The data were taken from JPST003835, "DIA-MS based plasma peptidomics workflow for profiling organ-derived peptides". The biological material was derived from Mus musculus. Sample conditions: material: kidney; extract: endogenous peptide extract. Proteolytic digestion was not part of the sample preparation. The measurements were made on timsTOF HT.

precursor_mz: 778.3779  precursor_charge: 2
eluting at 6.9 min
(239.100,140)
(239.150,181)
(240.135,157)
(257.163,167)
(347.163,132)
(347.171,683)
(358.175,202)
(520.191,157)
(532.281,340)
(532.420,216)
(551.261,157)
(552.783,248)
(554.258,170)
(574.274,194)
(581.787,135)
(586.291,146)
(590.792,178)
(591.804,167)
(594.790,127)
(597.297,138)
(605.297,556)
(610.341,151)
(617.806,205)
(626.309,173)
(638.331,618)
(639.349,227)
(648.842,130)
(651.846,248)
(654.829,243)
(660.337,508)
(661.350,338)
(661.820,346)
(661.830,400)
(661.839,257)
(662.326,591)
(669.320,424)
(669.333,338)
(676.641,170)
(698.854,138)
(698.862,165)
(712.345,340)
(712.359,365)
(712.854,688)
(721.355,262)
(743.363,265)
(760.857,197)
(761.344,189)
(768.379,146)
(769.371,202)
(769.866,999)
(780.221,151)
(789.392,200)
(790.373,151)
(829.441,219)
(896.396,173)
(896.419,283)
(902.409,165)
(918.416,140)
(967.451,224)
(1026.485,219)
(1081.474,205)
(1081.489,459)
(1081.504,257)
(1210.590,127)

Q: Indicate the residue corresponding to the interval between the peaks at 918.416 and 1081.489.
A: Between the peaks lies a gap of 163.073, matching tyrosine (Y), for which the residue mass is 163.063.

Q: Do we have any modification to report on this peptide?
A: None.

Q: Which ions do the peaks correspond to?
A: internal QK 257.16, b3 347.17, y4-H2O 358.18, y5 532.28, b9-H2O 2+ 581.79, b9 2+ 590.79, y10 2+ 605.30, b10-NH3 2+ 617.81, b10 2+ 626.31, b5 638.33, y6 660.34, b11 2+ 661.83, b11 2+ M+1 662.33, y11 2+ 669.32, b12 2+ 712.36, precursor-H2O 2+ 769.37, precursor-NH3 2+ 769.87, y7 789.39, b7 896.42, y8 918.42, y9 1081.49

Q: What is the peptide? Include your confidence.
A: AFQKYEEQRAATN
Match probability: 99%

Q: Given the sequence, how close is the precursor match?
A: A theoretical m/z of 778.3786 puts the error at -0.9 ppm.

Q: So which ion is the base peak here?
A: The ion at m/z 769.866 is precursor-NH3 2+, corresponding to the whole peptide after loss of ammonia.